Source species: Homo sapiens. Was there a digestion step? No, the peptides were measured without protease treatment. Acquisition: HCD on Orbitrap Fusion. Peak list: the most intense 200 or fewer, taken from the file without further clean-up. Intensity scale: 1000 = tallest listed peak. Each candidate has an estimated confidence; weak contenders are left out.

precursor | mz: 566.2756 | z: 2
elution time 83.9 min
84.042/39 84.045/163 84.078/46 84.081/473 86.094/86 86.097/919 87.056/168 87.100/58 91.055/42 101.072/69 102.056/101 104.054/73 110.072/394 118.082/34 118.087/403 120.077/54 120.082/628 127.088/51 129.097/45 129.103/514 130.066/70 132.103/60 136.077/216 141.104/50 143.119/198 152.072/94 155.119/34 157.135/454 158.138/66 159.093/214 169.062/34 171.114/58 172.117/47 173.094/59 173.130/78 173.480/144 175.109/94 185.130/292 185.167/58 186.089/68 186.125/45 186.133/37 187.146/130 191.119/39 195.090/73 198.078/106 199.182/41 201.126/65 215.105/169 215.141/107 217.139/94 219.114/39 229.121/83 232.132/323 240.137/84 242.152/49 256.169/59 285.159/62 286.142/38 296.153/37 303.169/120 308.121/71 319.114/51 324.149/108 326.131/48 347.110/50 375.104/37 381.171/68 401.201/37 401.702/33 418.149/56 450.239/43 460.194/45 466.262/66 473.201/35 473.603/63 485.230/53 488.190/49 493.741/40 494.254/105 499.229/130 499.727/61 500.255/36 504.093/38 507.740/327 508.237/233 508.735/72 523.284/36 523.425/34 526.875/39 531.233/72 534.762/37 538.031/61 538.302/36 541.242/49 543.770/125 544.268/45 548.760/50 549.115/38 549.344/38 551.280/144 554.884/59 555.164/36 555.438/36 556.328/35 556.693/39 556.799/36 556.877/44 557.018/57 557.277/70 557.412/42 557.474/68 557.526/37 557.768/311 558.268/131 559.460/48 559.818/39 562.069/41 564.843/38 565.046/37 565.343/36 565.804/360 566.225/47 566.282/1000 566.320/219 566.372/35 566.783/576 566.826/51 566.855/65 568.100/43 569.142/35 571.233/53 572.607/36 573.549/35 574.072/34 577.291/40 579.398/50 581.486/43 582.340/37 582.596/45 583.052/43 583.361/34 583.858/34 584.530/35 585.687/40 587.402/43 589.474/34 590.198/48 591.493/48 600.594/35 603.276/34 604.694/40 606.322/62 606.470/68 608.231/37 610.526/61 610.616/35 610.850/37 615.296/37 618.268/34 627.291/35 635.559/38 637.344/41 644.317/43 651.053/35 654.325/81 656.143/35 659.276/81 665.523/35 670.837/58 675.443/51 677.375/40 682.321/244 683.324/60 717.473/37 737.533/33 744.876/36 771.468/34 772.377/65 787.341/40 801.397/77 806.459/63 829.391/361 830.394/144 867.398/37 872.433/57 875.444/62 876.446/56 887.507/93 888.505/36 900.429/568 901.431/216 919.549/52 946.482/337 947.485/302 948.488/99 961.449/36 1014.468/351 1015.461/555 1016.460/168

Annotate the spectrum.
118.087 -> y1 +V, 232.132 -> y2 +N, 303.169 -> y3 +A, 450.239 -> y4 +F, 961.449 -> y8, 171.114 -> b2 +GL, 494.254 -> b4 +WH, 551.280 -> b5 +G, 682.321 -> b6 +M, 829.391 -> b7 +F, 900.429 -> b8 +A, 1014.468 -> b9 +N, 507.740 -> b9++, 215.105 -> y2-NH3, 285.159 -> y3-H2O, 286.142 -> y3-NH3, 499.229 -> b9-NH3++, 143.119 -> a2, 466.262 -> a4, 523.284 -> a5, 654.325 -> a6, 801.397 -> a7, 872.433 -> a8, 557.277 -> precursor-H2O++, 557.768 -> precursor-NH3++, 566.282 -> precursor++, 186.089 -> internal AN, 191.119 -> internal FA-CO, 195.090 -> internal HG, 219.114 -> internal FA, 296.153 -> internal WH-CO, 324.149 -> internal WH, 326.131 -> internal HGM, 381.171 -> internal WHG, 473.201 -> internal HGMF, 86.097 -> Imm-L/I, 87.056 -> Imm-N, 104.054 -> Imm-M, 110.072 -> Imm-H, 120.082 -> Imm-F, 159.093 -> Imm-W, 87.100 -> Imm-L/I 13C, 499.727 -> b9-NH3++ 13C, 508.237 -> b9++ 13C, 508.735 -> b9++ 13C2, 558.268 -> precursor-NH3++ 13C, 566.783 -> precursor++ 13C, 683.324 -> b6 13C, 830.394 -> b7 13C, 901.431 -> b8 13C

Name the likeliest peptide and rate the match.
1. GLWHGMFANV - confident

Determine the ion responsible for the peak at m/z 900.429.
Ion: b8. m/z: 900.429. Corresponds to the first 8 residues (GLWHGMFA), charge 1+.

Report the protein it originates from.
Disco-interacting protein 2 homolog B (DIP2B, Q9P265), residues 566 to 575.

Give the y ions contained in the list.
y1, y2, y3, y4 and y8.

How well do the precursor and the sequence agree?
The expected m/z is 566.2738, making the error +3.1 ppm.